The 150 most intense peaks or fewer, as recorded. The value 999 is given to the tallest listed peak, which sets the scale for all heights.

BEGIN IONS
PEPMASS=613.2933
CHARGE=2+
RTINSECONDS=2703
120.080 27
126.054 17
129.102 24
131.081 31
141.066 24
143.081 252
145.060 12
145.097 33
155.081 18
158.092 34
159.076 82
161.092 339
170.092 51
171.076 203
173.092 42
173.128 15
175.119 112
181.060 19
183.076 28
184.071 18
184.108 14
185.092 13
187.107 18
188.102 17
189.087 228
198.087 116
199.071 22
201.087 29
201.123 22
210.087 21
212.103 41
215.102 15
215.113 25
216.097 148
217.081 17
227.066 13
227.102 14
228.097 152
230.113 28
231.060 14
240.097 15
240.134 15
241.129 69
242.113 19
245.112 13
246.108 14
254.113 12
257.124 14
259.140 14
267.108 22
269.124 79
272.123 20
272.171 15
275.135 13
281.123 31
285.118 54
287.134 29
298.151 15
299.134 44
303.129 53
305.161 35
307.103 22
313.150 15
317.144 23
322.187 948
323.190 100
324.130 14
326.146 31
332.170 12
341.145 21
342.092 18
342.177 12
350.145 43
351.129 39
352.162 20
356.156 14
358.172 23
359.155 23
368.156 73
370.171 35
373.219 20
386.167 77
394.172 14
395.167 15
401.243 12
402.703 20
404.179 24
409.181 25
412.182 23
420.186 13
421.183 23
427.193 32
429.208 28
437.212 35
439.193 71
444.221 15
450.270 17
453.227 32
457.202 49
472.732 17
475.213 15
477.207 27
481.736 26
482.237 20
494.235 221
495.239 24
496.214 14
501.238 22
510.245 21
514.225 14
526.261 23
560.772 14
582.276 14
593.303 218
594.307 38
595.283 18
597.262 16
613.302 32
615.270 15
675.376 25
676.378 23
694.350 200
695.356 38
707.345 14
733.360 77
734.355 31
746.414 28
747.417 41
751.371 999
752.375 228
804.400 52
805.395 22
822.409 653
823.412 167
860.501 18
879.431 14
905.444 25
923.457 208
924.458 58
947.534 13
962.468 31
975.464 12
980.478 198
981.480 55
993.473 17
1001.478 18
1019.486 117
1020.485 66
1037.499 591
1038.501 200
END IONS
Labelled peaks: 175.12 y1 +R, 322.19 y2 +F, 437.21 y3 +D, 494.24 y4 +G, 593.30 y5 +V, 694.35 y6 +T, 751.37 y7 +G, 822.41 y8 +A, 923.46 y9 +T, 980.48 y10 +G, 1037.50 y11 +G, 189.09 b2 +ST, 246.11 b3 +G, 303.13 b4 +G, 404.18 b5 +T, 475.21 b6 +A, 158.09 y1-NH3, 305.16 y2-NH3, 420.19 y3-NH3, 477.21 y4-NH3, 733.36 y7-H2O, 804.40 y8-H2O, 402.70 y8-H2O^2, 905.44 y9-H2O, 453.23 y9-H2O^2, 962.47 y10-H2O, 481.74 y10-H2O^2, 1019.49 y11-H2O, 510.25 y11-H2O^2, 560.77 y12-H2O^2, 171.08 b2-H2O, 228.10 b3-H2O, 285.12 b4-H2O, 386.17 b5-H2O, 457.20 b6-H2O, 514.23 b7-H2O, 615.27 b8-H2O, 161.09 a2, 275.14 a4, 131.08 int TG-CO, 141.07 int TG-H2O, 145.10 int TA-CO, 155.08 int TA-H2O, 159.08 int TG, 173.09 int TA, 173.13 int TV-CO, 198.09 int TGG-H2O, 201.12 int TV, 212.10 int GTA-H2O, 216.10 int TGG, 230.11 int GTA, 272.12 int VGD, 287.13 int GGTA, 317.14 int TGGT, 120.08 imm(F), 323.19 y2 M+1, 482.24 y10-H2O^2 M+1, 495.24 y4 M+1, 594.31 y5 M+1, 695.36 y6 M+1, 752.38 y7 M+1, 823.41 y8 M+1, 924.46 y9 M+1, 981.48 y10 M+1, 1020.49 y11-H2O M+1, 1038.50 y11 M+1
Best hit: STGGTAGTVGDFR
Posterior probability: 99%
PTMs: none; Precursor error: -1.2 ppm; Matched intensity: 78%; Bonds covered: 11 of 12; Residues whose order the peaks leave open: S1-T2

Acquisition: The sample comes from Marchantia polymorpha. The peptides come from proteins digested with trypsin. Setup: Orbitrap Exploris 480, HCD.